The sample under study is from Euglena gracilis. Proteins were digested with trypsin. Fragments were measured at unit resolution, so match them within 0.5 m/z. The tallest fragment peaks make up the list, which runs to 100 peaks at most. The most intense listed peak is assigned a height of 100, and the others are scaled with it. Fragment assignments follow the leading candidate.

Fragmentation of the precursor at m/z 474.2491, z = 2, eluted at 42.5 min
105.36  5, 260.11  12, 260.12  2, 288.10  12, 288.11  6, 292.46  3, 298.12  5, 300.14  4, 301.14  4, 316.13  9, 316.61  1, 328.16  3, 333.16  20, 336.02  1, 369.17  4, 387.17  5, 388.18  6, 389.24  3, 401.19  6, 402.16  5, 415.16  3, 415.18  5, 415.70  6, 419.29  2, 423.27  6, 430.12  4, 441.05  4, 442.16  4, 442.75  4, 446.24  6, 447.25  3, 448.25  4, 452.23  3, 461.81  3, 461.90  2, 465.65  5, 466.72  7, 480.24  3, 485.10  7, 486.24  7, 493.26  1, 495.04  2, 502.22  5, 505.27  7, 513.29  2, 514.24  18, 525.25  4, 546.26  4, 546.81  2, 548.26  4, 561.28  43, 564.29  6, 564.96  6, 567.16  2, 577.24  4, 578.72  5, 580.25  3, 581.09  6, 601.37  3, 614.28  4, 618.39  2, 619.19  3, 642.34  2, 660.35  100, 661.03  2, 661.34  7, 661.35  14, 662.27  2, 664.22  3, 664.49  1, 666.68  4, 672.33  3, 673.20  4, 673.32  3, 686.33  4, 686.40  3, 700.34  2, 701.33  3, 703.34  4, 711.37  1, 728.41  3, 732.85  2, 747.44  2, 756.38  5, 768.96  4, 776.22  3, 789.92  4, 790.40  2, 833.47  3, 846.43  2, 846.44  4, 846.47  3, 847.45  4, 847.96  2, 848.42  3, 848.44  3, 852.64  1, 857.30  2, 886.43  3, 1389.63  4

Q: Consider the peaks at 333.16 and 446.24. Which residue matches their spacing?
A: The step is 113.08; leucine or isoleucine (L/I) has residue mass 113.08 and matches it.

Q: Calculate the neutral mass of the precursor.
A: First m/z − 1.00728, then × 2: 946.484 Da.

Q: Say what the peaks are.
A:
333.16	y2
446.24	y3
561.28	y4
660.35	y5
846.44	y6
288.10	b2
387.17	b3
502.22	b4
316.13	y2-NH3
642.34	y5-H2O
369.17	b3-H2O
260.11	a2

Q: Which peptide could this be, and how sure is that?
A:
1. TWVDLWK, probability 0.98

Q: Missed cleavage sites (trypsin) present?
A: No site was missed.